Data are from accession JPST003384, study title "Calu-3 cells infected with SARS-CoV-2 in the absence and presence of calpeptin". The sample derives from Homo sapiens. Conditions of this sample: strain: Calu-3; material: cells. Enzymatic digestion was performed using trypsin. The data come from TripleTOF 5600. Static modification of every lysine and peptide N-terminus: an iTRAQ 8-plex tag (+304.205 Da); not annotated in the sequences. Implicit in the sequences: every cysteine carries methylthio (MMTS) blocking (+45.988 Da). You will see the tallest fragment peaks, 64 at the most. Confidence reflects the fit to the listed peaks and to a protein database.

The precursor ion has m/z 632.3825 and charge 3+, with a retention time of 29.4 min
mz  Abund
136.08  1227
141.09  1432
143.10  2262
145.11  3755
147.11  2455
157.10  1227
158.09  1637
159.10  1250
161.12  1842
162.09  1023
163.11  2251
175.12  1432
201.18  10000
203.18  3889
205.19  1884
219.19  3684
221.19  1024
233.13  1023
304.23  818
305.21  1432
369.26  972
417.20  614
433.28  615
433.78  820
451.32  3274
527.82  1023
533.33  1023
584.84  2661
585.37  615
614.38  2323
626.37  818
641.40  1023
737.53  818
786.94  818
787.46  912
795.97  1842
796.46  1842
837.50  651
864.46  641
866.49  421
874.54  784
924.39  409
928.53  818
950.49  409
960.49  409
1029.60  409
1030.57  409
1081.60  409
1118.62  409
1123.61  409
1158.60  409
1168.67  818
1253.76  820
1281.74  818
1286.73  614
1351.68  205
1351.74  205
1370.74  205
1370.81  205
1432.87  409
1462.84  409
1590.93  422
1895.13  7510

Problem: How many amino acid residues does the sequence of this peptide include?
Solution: 8 amino acid residues.

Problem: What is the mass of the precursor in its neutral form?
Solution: The value is 1894.126 Da, the product of (m/z − 1.00728) and 3.

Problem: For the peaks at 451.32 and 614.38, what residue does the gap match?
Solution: The gap comes to 163.06. The residue that fits is tyrosine (Y), residue mass 163.06.

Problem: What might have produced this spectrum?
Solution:
  KETSNLYK 0.99

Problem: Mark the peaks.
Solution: 369.26 b(1)++; 433.78 b(2)++; 451.32 y(1); 527.82 b(4)++; 584.84 b(5)++; 614.38 y(2); 626.37 precursor-H2O+++; 641.40 b(6)++; 928.53 y(5); 1029.60 y(6); 1168.67 b(5); 1281.74 b(6); 1895.13 precursor

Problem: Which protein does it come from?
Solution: Protein NipSnap homolog 1 (NIPSNAP1, Q9BPW8), residues 66 to 73 (not unique: other genes encoding it, 1).

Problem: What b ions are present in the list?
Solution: b1, b2, b4, b5 and b6.

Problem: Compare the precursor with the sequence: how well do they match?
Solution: The expected m/z is 632.3837, making the error -1.9 ppm.

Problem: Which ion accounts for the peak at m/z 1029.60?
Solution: m/z 1029.60, ion y(6), the last 6 residues (TSNLYK), charge 1+.